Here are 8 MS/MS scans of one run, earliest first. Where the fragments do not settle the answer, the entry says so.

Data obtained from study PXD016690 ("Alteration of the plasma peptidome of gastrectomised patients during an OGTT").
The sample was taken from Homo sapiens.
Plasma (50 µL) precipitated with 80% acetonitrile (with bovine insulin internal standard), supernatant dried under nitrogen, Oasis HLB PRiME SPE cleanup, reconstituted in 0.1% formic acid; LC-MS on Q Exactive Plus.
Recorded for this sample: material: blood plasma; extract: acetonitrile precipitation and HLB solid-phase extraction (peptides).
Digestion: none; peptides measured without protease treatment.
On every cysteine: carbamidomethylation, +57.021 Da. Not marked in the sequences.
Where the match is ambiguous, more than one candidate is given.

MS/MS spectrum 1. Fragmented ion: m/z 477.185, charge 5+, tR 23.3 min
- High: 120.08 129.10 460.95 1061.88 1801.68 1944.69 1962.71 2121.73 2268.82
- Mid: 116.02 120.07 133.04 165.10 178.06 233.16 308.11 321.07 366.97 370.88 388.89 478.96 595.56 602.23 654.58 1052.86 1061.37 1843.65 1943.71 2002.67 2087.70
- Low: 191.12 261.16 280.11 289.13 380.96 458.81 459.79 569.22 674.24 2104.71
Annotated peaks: y1 +T 120.07, y14 1801.68, y15^3 +C 654.58, y16 +C 2121.73, y16^2 1061.37, y17 +F 2268.82, b2 +IF 261.16, y15-H2O 1943.71, y15-NH3 1944.69, y16-NH3 2104.71, y16-NH3^2 1052.86, a2 233.16, internal FC-CO 280.11, internal KC 289.13, internal FC 308.11, internal CC 321.07, immonium F 120.08, immonium C(cam) 133.04, y16^2 iso1 1061.88
Best candidate: IFCCGCCHRSKCGMCCKT
Reliability: fairly high, 90%

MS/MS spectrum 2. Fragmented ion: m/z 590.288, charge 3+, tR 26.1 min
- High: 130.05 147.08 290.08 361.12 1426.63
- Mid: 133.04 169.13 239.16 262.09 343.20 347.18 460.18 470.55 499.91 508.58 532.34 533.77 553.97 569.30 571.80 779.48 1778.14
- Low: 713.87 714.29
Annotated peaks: y1 +Q 147.08, y3 +PV 343.20, b2 +CE 290.08, b3 +A 361.12, b4 +V 460.18, y1-NH3 130.05, a1 133.04, a2 262.09
Best candidate: CEAVCGKPKNPANPVQ
Reliability: fairly high, 90%

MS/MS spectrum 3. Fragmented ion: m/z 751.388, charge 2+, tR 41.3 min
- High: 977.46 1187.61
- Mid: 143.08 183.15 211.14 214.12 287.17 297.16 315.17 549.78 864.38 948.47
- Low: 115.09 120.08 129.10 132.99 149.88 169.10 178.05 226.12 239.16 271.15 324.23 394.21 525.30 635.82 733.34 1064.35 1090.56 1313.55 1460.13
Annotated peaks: y7 733.34, y8 +M 864.38, y9 +I 977.46, y10 +I 1090.56, y11 +P 1187.61, b2 +AA 143.08, b3 +A 214.12, b4 +T 315.17, b6 +PI 525.30, y12-H2O^2 635.82, b4-H2O 297.16, b5-H2O 394.21, a2 115.09, a4 287.17, internal PI-CO 183.15, internal PI 211.14, internal PII 324.23
Best candidate: AAATPIIMSRSPTDA
Reliability: high, 99%

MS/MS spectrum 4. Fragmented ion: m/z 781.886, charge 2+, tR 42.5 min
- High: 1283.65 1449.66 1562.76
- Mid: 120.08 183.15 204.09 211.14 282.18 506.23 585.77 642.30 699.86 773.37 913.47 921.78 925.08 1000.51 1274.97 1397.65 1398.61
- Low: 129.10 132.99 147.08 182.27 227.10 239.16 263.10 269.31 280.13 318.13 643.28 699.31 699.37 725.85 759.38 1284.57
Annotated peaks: y2 +NF 280.13, y4 +PE 506.23, y14 1449.66, b2 +LP 211.14, b3 +A 282.18, b10 1000.51, b13 +GPE 1283.65, y2-NH3 263.10, a2 183.15, p-NH3^2 773.37, p 1562.76, immonium F 120.08
Best candidate: LPAIM[+15.9949]RSGASGPENF
Reliability: fairly high, 90%

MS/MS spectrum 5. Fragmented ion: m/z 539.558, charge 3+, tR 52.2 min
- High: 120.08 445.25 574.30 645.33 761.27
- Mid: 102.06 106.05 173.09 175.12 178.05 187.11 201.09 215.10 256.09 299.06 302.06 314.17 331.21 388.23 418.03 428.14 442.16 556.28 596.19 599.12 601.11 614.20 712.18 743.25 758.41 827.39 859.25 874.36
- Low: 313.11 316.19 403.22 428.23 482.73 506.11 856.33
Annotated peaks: y1 +S 106.05, b4 428.23, b5 +Q 556.28, immonium F 120.08
Best candidate: KNQGQCGSCWAFSS
Reliability: low, 60%

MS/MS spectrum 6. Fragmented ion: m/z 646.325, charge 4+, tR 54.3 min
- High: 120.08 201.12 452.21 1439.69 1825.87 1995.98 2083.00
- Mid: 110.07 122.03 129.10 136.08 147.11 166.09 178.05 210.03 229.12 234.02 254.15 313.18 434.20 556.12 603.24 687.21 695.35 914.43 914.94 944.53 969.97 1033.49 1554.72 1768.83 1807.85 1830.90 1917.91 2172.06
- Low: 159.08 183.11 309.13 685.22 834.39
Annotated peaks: y1 +F 166.09, y12 1439.69, y13 +D 1554.72, y14^2 +L 834.39, y15 +T 1768.83, y16 +G 1825.87, y17^2 +I 969.97, y18 +G 1995.98, y19 +S 2083.00, b2 +DL 229.12, y16-H2O 1807.85, y19-NH3^2 1033.49, a2 201.12, internal GT 159.08, immonium H 110.07, immonium F 120.08
Best candidate: DLGTLSGIGTLDGFRHRHPDEAAF
Reliability: fairly high, 90%

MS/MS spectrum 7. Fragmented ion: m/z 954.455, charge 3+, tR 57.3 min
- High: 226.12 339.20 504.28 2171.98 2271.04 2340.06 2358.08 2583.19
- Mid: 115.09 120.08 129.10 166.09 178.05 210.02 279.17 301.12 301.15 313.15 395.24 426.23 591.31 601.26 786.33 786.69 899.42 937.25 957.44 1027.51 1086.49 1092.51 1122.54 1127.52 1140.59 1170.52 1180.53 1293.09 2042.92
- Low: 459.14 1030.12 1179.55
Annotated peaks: y1 +F 166.09, y2 +L 279.17, y4 +PQ 504.28, y5 +S 591.31, b7 786.33, b8 +L 899.42, b9 +K 1027.51, b10 +L 1140.59, b16^2 957.44, b17 +E 2042.92, b18 +E 2171.98, b18^2 1086.49, b19 +V 2271.04, b20 +S 2358.08, b20^2 1179.55, b22 +PQ 2583.19, b19-NH3^2 1127.52, b20-H2O 2340.06, b20-H2O^2 1170.52, internal PQ 226.12, internal SPQ 313.15, internal PQL 339.20, internal SPQL 426.23, immonium F 120.08
Best candidate: SSPQRDDLKLLCEQNEEEVSPQLF
Reliability: fairly high, 90%

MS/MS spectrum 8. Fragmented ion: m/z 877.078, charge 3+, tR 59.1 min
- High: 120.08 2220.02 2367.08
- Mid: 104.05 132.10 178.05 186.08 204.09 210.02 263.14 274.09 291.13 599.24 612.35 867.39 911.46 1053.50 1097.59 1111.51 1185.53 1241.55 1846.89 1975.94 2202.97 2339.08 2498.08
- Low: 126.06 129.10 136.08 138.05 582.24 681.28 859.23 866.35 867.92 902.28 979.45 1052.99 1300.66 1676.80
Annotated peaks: y1 +L 132.10, y2 +M 263.14, b5 612.35, b8 +PSD 911.46, b11 +SQD 1241.55, b15 1676.80, b17 +GL 1846.89, b18 +E 1975.94, b19^2 +E 1052.99, b20 +D 2220.02, b21 +F 2367.08, b22 +M 2498.08, b20-NH3 2202.97, a21 2339.08, immonium M 104.05, immonium F 120.08
Best candidate: LDRNLPSDSQDLGQHGLEEDFML
Reliability: fairly high, 90%